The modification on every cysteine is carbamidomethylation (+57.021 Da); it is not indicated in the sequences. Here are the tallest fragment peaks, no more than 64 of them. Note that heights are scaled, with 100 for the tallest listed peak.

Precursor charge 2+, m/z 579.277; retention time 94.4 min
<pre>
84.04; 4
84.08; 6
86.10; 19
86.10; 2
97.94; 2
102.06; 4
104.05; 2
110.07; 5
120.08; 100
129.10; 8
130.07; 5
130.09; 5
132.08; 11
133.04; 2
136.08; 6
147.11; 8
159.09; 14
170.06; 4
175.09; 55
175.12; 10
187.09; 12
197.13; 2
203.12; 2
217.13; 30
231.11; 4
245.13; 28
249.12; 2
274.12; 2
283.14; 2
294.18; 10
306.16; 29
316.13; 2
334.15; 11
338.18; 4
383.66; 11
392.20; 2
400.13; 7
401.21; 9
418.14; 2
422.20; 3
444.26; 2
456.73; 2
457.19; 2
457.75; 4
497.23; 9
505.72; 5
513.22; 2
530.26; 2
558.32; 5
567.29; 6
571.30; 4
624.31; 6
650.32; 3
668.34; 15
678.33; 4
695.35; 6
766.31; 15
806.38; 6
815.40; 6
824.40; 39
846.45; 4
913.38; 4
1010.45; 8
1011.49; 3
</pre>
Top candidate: FWEQCIFK
Estimated probability: 99%
Modified residues: only the fixed ones; Formula: C56H76N12O13S; Backbone bonds with an ion: 5 of 7; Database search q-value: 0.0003; Residues the ladder does not order: F1-W2, C5-I6
Interpreted peaks: imm(E-H2O) 84.04, imm(K-NH3) 84.08, imm(L/I) 86.10, imm(E) 102.06, imm(F) 120.08, y1-H2O 129.10, y1-NH3 130.09, imm(C(cam)) 133.04, y1 147.11, imm(W) 159.09, internal-CI 274.12, y2 294.18, a2 306.16, internal-WE 316.13, b2 334.15, internal-EQC-H2O 400.13, internal-EQC 418.14, y7-NH3++ 497.23, y4 567.29, y5-NH3 678.33, y5 695.35, y6-H2O 806.38, y6 824.40

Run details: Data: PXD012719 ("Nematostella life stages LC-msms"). Sample species: Nematostella vectensis. Proteolytic enzyme: trypsin. For these measurements the instrument was Q Exactive and fragmentation was done by HCD.